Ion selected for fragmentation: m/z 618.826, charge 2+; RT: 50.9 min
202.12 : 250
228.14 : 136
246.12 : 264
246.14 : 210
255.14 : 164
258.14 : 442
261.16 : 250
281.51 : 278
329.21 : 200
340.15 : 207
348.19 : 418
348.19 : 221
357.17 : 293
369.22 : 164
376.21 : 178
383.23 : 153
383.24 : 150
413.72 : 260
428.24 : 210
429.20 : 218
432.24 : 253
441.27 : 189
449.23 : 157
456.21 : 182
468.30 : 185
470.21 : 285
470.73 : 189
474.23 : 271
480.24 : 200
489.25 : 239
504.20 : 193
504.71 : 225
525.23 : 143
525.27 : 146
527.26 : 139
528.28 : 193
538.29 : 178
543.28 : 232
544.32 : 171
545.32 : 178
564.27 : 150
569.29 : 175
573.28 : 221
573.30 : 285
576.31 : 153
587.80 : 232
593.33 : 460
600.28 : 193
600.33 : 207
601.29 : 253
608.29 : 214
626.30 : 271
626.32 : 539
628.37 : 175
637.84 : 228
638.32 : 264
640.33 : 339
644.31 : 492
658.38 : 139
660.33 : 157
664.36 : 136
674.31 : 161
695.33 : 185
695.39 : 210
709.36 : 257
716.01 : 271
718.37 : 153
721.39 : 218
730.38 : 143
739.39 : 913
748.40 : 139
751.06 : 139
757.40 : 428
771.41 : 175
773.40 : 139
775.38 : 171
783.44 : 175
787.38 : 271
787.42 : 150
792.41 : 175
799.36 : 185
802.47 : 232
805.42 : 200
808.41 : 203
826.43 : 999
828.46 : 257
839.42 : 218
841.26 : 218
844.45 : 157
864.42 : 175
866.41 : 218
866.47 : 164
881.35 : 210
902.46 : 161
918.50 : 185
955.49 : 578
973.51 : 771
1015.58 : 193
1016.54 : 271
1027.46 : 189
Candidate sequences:
  SVAVADTLSFLN, probability 0.99
Intensity explained: 27% | Bonds covered: 6 of 11 | Source protein: TonB-dependent receptor (CCNA_03023, A0A0H3CAJ6) | Residues: 430-441 | Neutral mass: 1235.637 Da
Peak assignments: b9-H2O = 826.43, b8-H2O = 739.39, b10-H2O = 973.51, b7-H2O = 626.32, b7 = 644.31, y5 = 593.33, b3 = 258.14, b8 = 757.40, internal-AVAD = 357.17, b6 = 543.28, y2 = 246.14, y4 = 480.24, b9 = 844.45, y5-NH3 = 576.31, b6-H2O = 525.27

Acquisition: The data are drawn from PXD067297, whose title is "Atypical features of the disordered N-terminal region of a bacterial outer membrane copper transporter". Organism(s): Caulobacter vibrioides NA1000. Sample conditions: strain: NA1000; medium: PYE. Enzyme: trypsin. Note that the instrument was timsTOF Pro.